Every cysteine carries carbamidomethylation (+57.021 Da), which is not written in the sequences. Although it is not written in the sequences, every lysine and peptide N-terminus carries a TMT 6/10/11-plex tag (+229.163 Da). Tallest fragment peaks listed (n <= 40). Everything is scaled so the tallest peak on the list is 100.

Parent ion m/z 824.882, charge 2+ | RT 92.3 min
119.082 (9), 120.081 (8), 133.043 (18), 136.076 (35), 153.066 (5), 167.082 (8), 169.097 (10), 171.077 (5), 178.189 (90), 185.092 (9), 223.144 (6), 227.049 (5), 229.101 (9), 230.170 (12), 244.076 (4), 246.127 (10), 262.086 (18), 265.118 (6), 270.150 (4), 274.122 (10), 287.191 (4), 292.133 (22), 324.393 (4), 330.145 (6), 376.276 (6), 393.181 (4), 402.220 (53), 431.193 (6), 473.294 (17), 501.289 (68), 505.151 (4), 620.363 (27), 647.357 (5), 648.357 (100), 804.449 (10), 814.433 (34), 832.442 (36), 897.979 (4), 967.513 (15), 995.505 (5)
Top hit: GDVFPSYTCTCL
Certainty: 0.99
PTMs: only the fixed ones
Calculated mass: 1647.7476 Da
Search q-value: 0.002
Taxon: Homo sapiens
Precursor neutral mass: 1647.749 Da
Peptide ends: one end was not made by the enzyme
Residues whose order the peaks leave open: P5-S6, T8-C9, C11-L12
What each peak is: 120.081 is Imm-F, 133.043 is Imm-C(cam), 136.076 is Imm-Y, 167.082 is int(PS-H2O), 185.092 is int(PS), 230.170 is tag ion, 244.076 is int(TC-H2O), 262.086 is int(TC), 265.118 is int(YT), 274.122 is y2-H2O, 287.191 is b1, 292.133 is y2, 393.181 is y3, 402.220 is b2, 473.294 is a3, 501.289 is b3, 620.363 is a4, 648.357 is b4, 804.449 is a6, 814.433 is b6-H2O, 832.442 is b6, 967.513 is a7, 995.505 is b7

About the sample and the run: The sample was prepared from Homo sapiens. The digesting enzyme was trypsin. MS instrument: Q Exactive | fragmentation: HCD.